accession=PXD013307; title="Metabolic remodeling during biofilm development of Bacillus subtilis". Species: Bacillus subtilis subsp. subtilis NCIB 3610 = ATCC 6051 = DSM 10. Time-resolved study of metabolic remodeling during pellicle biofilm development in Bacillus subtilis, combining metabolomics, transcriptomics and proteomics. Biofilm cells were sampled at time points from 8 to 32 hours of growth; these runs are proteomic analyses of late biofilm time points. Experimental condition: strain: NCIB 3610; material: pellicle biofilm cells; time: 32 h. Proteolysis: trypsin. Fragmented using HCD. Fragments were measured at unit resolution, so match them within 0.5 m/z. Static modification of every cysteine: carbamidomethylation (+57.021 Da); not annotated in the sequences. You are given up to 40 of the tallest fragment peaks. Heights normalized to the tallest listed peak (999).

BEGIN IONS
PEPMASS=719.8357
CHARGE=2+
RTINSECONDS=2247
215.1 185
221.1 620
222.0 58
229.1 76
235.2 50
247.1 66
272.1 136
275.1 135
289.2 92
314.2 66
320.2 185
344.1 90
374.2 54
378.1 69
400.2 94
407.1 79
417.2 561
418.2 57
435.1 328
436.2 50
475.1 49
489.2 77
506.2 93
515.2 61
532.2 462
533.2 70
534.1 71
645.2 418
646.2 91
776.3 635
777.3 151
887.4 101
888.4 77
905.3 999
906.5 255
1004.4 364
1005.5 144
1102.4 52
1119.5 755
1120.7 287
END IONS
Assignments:
y2 +NR	289.2
y3 +Q	417.2
y4 +D	532.2
y5 +I	645.2
y6 +M	776.3
y7 +E	905.3
y8 +V	1004.4
y9 +D	1119.5
b2 +GY	221.1
b3 +V	320.2
b4 +D	435.1
b5 +V	534.1
y2-NH3	272.1
y3-NH3	400.2
y4-NH3	515.2
y7-H2O	887.4
y9-NH3	1102.4
a4	407.1
a5	506.2
y3 iso1	418.2
b4 iso1	436.2
y4 iso1	533.2
y5 iso1	646.2
y6 iso1	777.3
y7 iso1	906.5
y8 iso1	1005.5
y9 iso1	1120.7
Peptide: GYVDVEMIDQNR [0.99]
Modifications: none
Chemical formula: C60H95N17O22S
Monoisotopic mass: 1437.6558 Da
Precursor mass error: +0.7 ppm
Bond coverage: 9 of 11
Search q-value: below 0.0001
Protein match: Glycine betaine/carnitine/choline transport ATP-binding protein OpuCA (opuCA, O34992)